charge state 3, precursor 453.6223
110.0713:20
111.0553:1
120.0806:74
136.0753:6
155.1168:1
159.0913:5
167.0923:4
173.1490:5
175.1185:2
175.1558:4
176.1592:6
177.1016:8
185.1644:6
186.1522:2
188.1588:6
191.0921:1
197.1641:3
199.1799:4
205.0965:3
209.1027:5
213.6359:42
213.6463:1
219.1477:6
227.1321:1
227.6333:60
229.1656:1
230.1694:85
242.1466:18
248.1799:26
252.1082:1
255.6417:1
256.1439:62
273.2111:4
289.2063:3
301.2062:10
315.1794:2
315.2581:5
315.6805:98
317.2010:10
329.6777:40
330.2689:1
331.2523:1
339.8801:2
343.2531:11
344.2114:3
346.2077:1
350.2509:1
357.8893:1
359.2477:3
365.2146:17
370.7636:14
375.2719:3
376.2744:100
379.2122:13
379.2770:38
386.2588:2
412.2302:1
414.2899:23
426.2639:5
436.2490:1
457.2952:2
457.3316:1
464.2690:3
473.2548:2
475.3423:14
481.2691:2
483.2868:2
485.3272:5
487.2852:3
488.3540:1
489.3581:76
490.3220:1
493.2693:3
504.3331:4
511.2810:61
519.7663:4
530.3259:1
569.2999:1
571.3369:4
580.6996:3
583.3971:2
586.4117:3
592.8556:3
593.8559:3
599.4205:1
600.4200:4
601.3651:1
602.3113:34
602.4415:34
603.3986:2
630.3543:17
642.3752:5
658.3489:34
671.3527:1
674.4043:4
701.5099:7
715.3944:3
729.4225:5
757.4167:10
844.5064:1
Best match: [TMT6plex]-SHGFVILK[TMT6plex]
Confidence: 99%
Modified residues: a TMT 6/10/11-plex tag on the N-terminus and a TMT 6/10/11-plex tag on K8
Calculated mass: 1357.8488 Da
Explained intensity: 59%
Cleavages seen: 7 of 7
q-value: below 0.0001
Species: Mus musculus
Order taken from the database: none
Peak annotations:
mz,ion
110.0713,imm H
120.0806,imm F
177.1016,internal-GF-CO
205.0965,internal-GF
227.6333,b2 2+
230.1694,intact tag
256.1439,b3 2+
289.2063,a1
317.2010,b1
329.6777,b4 2+
359.2477,y1-NH3
376.2744,y1
379.2122,b5 2+
426.2639,a2
436.2490,b2-H2O
483.2868,a3
489.3581,y2
493.2693,b3-H2O
511.2810,b3
602.4415,y3
630.3543,a4
658.3489,b4
701.5099,y4
729.4225,a5
757.4167,b5

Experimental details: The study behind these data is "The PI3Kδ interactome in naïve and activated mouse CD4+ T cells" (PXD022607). Derived from Mus musculus. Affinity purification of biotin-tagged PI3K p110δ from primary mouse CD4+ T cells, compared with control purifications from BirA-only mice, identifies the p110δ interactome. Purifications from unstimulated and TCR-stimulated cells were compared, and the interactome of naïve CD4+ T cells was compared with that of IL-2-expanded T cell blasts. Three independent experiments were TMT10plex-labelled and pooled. Streptavidin pull-down of p110δ-AviTag or control from lysates; in-gel trypsin digestion; TMT10plex labelling; high-pH reversed-phase fractionation; nLC-MS/MS on Q Exactive Plus with HCD. Sample conditions: material: CD4+ T cell blasts; extract: streptavidin affinity purification; mixed: p110δ-AviTag vs control pull-down, unstimulated vs TCR-stimulated. Proteolysis was carried out with trypsin. Acquisition: HCD on Q Exactive Plus.